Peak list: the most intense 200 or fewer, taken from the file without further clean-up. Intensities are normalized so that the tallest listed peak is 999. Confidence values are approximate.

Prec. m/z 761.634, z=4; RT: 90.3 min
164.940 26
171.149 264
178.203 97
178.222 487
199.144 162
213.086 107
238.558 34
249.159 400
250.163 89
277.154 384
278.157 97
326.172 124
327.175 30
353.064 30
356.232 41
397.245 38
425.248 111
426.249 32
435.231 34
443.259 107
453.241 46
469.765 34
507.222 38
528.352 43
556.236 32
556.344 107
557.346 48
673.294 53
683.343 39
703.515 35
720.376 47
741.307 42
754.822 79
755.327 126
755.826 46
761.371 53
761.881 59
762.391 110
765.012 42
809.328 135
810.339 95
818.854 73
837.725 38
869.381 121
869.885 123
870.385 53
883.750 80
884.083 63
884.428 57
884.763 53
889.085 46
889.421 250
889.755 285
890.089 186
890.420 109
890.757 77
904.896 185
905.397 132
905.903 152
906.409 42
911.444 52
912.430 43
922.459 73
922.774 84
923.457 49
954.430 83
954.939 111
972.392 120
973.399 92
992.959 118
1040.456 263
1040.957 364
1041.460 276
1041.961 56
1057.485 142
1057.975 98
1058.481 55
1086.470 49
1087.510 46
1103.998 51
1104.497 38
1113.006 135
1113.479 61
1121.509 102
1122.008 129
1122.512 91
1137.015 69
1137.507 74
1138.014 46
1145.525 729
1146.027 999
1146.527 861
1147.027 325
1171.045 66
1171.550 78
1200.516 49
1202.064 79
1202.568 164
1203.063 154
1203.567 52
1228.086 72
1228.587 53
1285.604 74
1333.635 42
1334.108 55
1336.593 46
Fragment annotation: 673.294 -> y11(2+), 754.822 -> y12(2+) +Y, 818.854 -> y13(2+) +Q, 869.381 -> y14(2+) +T, 904.896 -> y15(2+) +A, 954.430 -> y16(2+) +V, 1040.456 -> y18(2+) +GD, 1145.525 -> y20(2+) +PI, 1202.064 -> y21(2+) +L, 911.444 -> y23(3+) +SK(gg), 199.144 -> b2 +VV, 1137.015 -> y20-NH3(2+), 171.149 -> a2, 425.248 -> internal LSK(gg)-H2O, 443.259 -> internal LSK(gg), 556.344 -> internal LSK(gg)L, 426.249 -> internal LSK(gg)-H2O+i, 557.346 -> internal LSK(gg)L+i, 755.327 -> y12(2+)+i, 755.826 -> y12(2+)+2i, 869.885 -> y14(2+)+i, 870.385 -> y14(2+)+2i, 905.397 -> y15(2+)+i, 905.903 -> y15(2+)+2i, 906.409 -> y15(2+)+3i, 954.939 -> y16(2+)+i, 1040.957 -> y18(2+)+i, 1041.460 -> y18(2+)+2i, 1041.961 -> y18(2+)+3i, 1137.507 -> y20-NH3(2+)+i, 1138.014 -> y20-NH3(2+)+2i, 1146.027 -> y20(2+)+i, 1146.527 -> y20(2+)+2i, 1147.027 -> y20(2+)+3i, 1202.568 -> y21(2+)+i, 1203.063 -> y21(2+)+2i, 1203.567 -> y21(2+)+3i
Peptide call: VVLSK(gg)LPIGDVATQYFADRDMFC(cam)AGR (0.90)
Bond coverage: 11 of 25; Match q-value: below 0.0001; Source protein: T-complex protein 1 subunit eta (CCT7, Q99832); Neutral mass: 3042.507 Da; Order not shown by the fragments: S4-K5, P7-I8, G9-D10, F16-R26

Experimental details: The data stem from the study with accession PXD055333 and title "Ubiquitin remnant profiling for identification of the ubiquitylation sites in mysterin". Sample origin: Homo sapiens. Sample details: strain: HEK293T; material: cells; genotype: mysterin RING finger mutant (H4014N) overexpression; extract: K-ε-GG ubiquitin remnant peptide enrichment. The proteins were cleaved with trypsin. MS2 spectra: HCD, acquired on Orbitrap Fusion Lumos.